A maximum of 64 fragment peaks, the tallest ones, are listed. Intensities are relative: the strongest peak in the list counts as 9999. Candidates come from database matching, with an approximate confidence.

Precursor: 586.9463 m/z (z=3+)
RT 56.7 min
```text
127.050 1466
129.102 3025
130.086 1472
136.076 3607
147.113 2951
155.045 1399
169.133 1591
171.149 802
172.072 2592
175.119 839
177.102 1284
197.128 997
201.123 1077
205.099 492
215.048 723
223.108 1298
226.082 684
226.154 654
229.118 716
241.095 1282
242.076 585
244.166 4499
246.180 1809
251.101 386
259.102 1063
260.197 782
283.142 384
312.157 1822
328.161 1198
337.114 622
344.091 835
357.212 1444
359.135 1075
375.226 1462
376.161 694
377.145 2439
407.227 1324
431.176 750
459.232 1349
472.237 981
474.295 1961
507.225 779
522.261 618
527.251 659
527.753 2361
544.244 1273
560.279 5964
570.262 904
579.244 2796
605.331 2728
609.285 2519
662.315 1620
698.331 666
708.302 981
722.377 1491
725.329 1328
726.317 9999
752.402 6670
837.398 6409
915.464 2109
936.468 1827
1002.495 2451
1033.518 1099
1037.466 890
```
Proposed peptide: KM(ox)TSN(deam)FPVDLSDYPK - 95%
Error: -0.6 ppm; Matched intensity: 45%; Cleavages seen: 11 of 14; Taxon: Homo sapiens
Fragment matches:
ion	m/z
y1	147.113
y2	244.166
y3	407.227
y4	522.261
y5	609.285
y6	722.377
y7	837.398
y8	936.468
y9	1033.518
y14^3+	544.244
b5	579.244
b6	726.317
b9	1037.466
y1-H2O	129.102
y1-NH3	130.086
y2-H2O	226.154
b6-CH4SO	662.315
b6-H2O	708.302
int PVD	312.157
int DLSD	431.176
imm(Y)	136.076

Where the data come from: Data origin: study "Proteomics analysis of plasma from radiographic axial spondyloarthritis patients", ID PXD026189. The specimen is from Homo sapiens. Sample details: material: depleted plasma; treatment: adalimumab; clinical group: axial spondyloarthritis, non-responder. The digest was prepared with trypsin. Instrument = Q Exactive HF.